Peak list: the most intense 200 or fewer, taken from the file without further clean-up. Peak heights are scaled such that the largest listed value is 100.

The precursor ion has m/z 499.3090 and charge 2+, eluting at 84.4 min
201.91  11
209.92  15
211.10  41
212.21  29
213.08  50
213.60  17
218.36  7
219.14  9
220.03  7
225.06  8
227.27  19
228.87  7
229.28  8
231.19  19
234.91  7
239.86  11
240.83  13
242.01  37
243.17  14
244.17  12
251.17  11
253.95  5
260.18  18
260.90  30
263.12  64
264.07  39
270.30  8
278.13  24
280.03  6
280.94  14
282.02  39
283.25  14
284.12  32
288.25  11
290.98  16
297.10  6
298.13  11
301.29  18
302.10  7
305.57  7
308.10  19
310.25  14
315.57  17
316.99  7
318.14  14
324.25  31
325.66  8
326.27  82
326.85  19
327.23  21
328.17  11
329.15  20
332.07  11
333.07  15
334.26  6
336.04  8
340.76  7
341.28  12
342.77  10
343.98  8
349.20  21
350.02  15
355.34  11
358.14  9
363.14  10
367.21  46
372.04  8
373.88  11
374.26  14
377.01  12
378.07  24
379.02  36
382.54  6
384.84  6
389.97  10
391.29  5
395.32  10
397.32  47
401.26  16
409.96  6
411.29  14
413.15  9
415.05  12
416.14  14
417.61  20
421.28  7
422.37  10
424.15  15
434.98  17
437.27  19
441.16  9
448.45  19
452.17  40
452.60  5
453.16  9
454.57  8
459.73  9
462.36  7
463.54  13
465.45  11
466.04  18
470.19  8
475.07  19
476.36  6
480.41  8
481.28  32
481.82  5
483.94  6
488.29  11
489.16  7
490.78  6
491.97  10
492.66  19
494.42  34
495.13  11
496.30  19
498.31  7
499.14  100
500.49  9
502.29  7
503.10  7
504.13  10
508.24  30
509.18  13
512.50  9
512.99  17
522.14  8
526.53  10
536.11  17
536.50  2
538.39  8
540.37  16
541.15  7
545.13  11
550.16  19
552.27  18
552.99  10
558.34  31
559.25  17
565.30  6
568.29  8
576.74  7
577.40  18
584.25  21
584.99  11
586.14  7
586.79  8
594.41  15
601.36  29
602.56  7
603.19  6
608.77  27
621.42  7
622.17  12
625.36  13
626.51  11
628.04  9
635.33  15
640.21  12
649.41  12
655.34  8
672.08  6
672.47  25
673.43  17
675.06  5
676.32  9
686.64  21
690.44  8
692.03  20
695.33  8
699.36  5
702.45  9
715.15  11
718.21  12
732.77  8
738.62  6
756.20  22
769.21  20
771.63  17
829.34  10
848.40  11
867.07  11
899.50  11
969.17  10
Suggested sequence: VILAPILQM
Probability correct: 0.95
Modifications: none
Chemical formula: C47H84N10O11S
Error: -0.7 ppm
Cleavages seen: 6 of 8
Neutral mass: 996.603 Da
Interpreted peaks: b3 (326.27) | b2 (213.08) | b4 (397.32) | b5 (494.42) | y5 (601.36) | y6 (672.47) | y2 (278.13) | b5-H2O (476.36) | y3 (391.29)

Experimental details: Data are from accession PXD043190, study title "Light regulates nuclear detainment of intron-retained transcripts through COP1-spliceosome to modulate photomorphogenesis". The biological material was derived from Arabidopsis thaliana. Experimental condition: genotype: DCS6 overexpression (YFP tag); treatment: immunoprecipitation bait DCS6 (YFP tag). Protein cleavage by trypsin. Data were collected with HCD fragmentation on Orbitrap Fusion. Fragment masses are of low resolution, good to about 0.5 m/z.